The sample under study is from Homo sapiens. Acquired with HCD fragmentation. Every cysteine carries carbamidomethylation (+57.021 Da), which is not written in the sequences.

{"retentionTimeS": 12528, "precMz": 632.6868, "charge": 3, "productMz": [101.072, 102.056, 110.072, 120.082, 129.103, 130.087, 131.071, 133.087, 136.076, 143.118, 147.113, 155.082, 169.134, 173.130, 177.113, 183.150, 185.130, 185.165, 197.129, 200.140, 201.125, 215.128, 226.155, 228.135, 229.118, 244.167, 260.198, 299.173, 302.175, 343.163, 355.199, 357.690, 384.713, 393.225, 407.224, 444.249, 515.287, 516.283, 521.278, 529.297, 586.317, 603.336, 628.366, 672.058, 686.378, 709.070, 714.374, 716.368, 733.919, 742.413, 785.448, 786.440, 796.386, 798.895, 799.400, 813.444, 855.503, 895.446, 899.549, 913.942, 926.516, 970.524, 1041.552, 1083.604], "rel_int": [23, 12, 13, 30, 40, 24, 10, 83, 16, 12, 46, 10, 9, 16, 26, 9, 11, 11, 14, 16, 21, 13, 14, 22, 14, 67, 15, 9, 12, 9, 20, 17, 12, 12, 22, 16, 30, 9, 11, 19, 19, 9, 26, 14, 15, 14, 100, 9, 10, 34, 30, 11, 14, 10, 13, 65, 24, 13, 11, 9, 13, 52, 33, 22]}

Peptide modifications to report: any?
No, nothing to report.

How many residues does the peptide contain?
Length: 18 residues.

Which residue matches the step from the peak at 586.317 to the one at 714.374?
Peak-to-peak difference 128.057; matches glutamine (Q), residue mass 128.059.

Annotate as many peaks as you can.
- y1 +K, 147.113
- y2 +P, 244.167
- y4 +AE, 444.249
- y5 +A, 515.287
- y6 +L, 628.366
- y7 +N, 742.413
- y8 +I, 855.503
- y9 +D, 970.524
- y10 +L, 1083.604
- b5, 529.297
- b6 +G, 586.317
- b7 +Q, 714.374
- b7^2, 357.690
- b8 +V, 813.444
- b8^2, 407.224
- b9 +L, 926.516
- b10 +D, 1041.552
- b10^2, 521.278
- y1-H2O, 129.103
- y1-NH3, 130.087
- y2-H2O, 226.155
- y3-H2O, 355.199
- a7, 686.378
- a8, 785.448
- int IA, 185.130
- int QV-CO, 200.140
- int LD-CO, 201.125
- int QV, 228.135
- int LD, 229.118
- int NLA, 299.173
- int DIN, 343.163
- imm Q, 101.072
- imm E, 102.056

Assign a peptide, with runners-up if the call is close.
1) GRMIAGQVLDINLAAEPK | high, 99%

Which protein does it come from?
Heterogeneous nuclear ribonucleoproteins C1/C2 (HNRNPC, P07910), residues 72 to 89.

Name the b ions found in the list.
b5, b6, b7, b8, b9 and b10.

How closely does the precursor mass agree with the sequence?
Against the calculated m/z of 632.6839, the error is +4.6 ppm.